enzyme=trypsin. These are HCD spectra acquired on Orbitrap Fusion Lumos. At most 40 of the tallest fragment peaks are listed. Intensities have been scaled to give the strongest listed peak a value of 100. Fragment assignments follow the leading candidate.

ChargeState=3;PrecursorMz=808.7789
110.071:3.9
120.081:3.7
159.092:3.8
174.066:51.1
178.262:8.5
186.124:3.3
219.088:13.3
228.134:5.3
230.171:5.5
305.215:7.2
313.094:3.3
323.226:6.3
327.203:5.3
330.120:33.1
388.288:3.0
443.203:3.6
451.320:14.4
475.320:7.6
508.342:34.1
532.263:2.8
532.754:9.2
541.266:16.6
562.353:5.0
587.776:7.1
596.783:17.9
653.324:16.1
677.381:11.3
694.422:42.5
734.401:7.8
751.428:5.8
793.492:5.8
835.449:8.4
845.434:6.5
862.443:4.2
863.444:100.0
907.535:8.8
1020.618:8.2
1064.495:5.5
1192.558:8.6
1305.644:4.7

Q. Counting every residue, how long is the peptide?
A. 16 residues long.

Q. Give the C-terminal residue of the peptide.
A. Lysine [K].

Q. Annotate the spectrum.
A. {"y1 +K[TMTpro]": 451.320, "y2 +G": 508.342, "y3 +W": 694.422, "y4 +V": 793.492, "y5 +N": 907.535, "y6 +L": 1020.618, "b2 +[TMTpro]-GL": 475.320, "b3 +S": 562.353, "b4 +D": 677.381, "b5 +G": 734.401, "b6 +E": 863.444, "b9 +WQQ": 1305.644, "b6-18": 845.434, "a6": 835.449, "int(QV)": 228.134, "int(VLN)": 327.203, "int(WQQ)": 443.203, "imm(W)": 159.092, "tag ion": 305.215}

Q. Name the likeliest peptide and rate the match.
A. [TMTpro]-GLSDGEWQQVLNVWGK[TMTpro] [99%]

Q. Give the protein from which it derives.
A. Myoglobin (MB, P68082, Equus caballus), residues 2 to 17.